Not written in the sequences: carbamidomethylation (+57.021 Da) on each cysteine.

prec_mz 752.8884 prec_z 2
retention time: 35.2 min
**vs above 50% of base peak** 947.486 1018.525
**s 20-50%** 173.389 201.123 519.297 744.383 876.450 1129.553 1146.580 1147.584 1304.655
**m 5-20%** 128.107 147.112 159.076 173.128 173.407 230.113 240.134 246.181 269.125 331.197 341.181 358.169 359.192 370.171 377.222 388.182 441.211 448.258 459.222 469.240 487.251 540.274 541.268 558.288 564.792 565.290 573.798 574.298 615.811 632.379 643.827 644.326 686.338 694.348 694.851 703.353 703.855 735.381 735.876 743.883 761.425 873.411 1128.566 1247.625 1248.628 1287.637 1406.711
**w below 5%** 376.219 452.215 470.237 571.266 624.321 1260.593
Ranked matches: {"VTGTQAADELAAMVK": "99%"}
Modifications: none; Calculated mass: 1503.7603 Da; Share of listed intensity explained: 87%; Bonds covered: 14 of 14; Protein: Exodeoxyribonuclease 7 large subunit (xseA, A0A0D8FT59); Location: 188-202; Neutral mass: 1503.762 Da
Peak identities: 147.112 -> y1, 159.076 -> int TG, 173.128 -> a2, 201.123 -> b2, 230.113 -> int TQ, 240.134 -> b3-H2O, 246.181 -> y2, 331.197 -> a4, 341.181 -> b4-H2O, 359.192 -> b4, 377.222 -> y3, 388.182 -> int TGTQ, 448.258 -> y4, 469.240 -> b5-H2O, 487.251 -> b5, 519.297 -> y5, 540.274 -> b6-H2O, 541.268 -> b6-NH3, 558.288 -> b6, 564.792 -> y11-H2O^2, 565.290 -> y11-NH3^2, 573.798 -> y11^2, 574.298 -> y11^2 M+1, 615.811 -> y12-NH3^2, 624.321 -> y12^2, 632.379 -> y6, 643.827 -> y13-H2O^2, 644.326 -> y13-NH3^2, 694.348 -> y14-H2O^2, 694.851 -> y14-H2O^2 M+1, 703.353 -> y14^2, 703.855 -> y14^2 M+1, 743.883 -> p-H2O^2, 744.383 -> p-NH3^2, 761.425 -> y7, 876.450 -> y8, 947.486 -> y9, 1018.525 -> y10, 1128.566 -> b12, 1129.553 -> y11-NH3, 1146.580 -> y11, 1147.584 -> y11 M+1, 1247.625 -> y12, 1248.628 -> y12 M+1, 1287.637 -> y13-NH3, 1304.655 -> y13

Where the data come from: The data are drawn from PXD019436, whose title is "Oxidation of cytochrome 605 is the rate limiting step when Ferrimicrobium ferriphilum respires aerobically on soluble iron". The sample is from Ferrimicrobium acidiphilum DSM 19497. The sample: run type: fraction series; strain: DSM 19497; material: cells; fraction: basic reverse phase fraction 09. Proteins were cut into peptides with trypsin. Acquired on Orbitrap Fusion with HCD.